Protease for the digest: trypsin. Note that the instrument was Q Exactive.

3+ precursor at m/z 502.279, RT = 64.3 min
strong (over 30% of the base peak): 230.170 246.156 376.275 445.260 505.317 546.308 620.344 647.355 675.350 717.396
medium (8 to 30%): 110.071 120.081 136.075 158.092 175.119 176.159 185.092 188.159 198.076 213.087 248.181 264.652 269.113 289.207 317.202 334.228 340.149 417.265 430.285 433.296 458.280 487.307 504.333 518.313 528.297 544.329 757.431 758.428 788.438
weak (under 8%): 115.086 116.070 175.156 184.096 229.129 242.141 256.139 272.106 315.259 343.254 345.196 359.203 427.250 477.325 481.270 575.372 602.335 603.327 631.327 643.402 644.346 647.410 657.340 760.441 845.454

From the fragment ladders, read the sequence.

Precursor at m/z 502.279 and 3+, hence neutral mass 1503.815 Da.

y series, C-terminal end first, starting from the mass of water plus a proton (19.018):
y1 376.275: +357.257 = K(+229.16)
y2 505.317: +129.042 = E
y3 620.344: +115.027 = D
y4 717.396: +97.052 = P
Spacing between the final y ion and MH+: 787.43 = residues not identified by this step

We read the b series from the N-terminus, starting from a proton (1.007):
b1 317.202: +316.195 = S with the terminal +229.16
b2 445.260: +128.058 = Q
b3 546.308: +101.048 = T
b4 675.350: +129.042 = E
b5 788.438: +113.088 = L/I

matched_peptide = (+229.16)-SQTELPDEK(+229.16); calculated_mass = 1503.819 Da. Caveat: nothing in these steps tells L from I.

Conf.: 99%
Fragment ions: internal-PD-CO 185.092 | internal-PD 213.087 | intact tag 230.170 | a(1) 289.207 | b(1) 317.202 | y(4)++ 359.203 | y(1) 376.275 | a(2) 417.265 | b(2)-H2O 427.250 | b(2) 445.260 | y(2)-H2O 487.307 | y(2) 505.317 | a(3) 518.313 | b(3)-H2O 528.297 | b(3) 546.308 | y(3)-H2O 602.335 | y(3) 620.344 | a(4) 647.355 | b(4)-H2O 657.340 | b(4) 675.350 | y(4) 717.396 | a(5) 760.441 | b(5) 788.438